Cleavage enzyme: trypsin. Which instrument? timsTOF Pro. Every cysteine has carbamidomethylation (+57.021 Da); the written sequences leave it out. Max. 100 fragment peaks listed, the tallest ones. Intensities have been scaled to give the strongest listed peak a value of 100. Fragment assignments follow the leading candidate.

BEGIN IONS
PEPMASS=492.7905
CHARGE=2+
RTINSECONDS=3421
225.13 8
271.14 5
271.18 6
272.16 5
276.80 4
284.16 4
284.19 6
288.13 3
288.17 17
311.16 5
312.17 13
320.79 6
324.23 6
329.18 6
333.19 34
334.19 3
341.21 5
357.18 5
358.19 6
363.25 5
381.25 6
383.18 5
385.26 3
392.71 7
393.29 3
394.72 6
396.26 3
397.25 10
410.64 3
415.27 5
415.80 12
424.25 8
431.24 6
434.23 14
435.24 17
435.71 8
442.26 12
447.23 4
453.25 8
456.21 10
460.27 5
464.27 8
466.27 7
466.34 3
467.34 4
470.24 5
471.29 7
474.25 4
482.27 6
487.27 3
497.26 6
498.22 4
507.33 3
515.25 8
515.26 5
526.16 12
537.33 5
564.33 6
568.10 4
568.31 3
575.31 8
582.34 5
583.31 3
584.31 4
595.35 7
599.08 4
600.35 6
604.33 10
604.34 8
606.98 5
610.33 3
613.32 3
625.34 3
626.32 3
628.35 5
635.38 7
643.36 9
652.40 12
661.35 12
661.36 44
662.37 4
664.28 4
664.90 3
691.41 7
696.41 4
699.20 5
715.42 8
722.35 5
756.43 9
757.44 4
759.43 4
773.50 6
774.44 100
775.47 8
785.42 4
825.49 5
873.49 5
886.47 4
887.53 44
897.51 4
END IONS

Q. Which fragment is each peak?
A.
333.19	y2
434.23	y3
604.34	y5
661.36	y6
774.44	y7
887.53	y8
324.23	b3
381.25	b4
652.40	b7
643.36	y6-H2O
756.43	y7-H2O
272.16	internal LGT
284.19	internal ILG
329.18	internal GLGT

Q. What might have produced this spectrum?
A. PILGLGTWK [0.99]

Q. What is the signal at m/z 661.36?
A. Ion: y6. m/z: 661.36. Corresponds to the last 6 residues (GLGTWK), charge 1+.

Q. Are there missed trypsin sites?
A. Zero missed sites.